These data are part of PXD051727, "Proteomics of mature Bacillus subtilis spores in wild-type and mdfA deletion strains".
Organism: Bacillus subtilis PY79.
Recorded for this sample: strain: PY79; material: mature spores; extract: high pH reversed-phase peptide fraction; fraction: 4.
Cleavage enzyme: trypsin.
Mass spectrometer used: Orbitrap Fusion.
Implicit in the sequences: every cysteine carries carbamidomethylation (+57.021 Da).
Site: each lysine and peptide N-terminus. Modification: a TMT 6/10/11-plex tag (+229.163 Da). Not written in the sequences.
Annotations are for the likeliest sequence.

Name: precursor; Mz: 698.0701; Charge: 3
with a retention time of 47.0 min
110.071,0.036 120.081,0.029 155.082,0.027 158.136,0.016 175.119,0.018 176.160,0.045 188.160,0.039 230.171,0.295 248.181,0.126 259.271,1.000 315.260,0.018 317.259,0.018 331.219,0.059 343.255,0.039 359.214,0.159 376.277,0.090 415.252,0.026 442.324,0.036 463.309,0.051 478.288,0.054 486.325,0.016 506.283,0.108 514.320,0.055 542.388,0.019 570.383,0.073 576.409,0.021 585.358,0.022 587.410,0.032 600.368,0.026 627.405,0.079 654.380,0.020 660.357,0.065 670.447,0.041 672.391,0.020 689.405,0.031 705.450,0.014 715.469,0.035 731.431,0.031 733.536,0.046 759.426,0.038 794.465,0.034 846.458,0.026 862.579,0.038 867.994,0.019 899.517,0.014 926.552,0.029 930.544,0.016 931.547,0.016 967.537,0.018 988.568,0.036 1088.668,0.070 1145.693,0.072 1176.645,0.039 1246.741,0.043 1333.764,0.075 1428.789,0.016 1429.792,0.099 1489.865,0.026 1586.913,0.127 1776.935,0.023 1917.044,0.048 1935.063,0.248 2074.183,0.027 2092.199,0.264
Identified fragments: immonium F at 120.081, tag ion at 230.171, a1 at 331.219, b1 at 359.214, y1 at 376.277, a2 at 478.288, b2 at 506.283, b4 at 660.357, a5 at 731.431, y2 at 733.536, b5 at 759.426, b6 at 846.458, y3 at 862.579, y5 at 1088.668, y6 at 1145.693, y7 at 1246.741, y8 at 1333.764, y10 at 1489.865, y11 at 1586.913, precursor at 2092.199
First choice: EFPGVSTGPEEKK 99%
Molecular formula: C86[13C]12H157N18[15N]3O28 | Monoisotopic mass: 2091.1821 Da | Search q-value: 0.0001 | Protein's organism: Bacillus subtilis | Neutral mass: 2091.188 Da | Order not fixed by the main ion series: P9-E10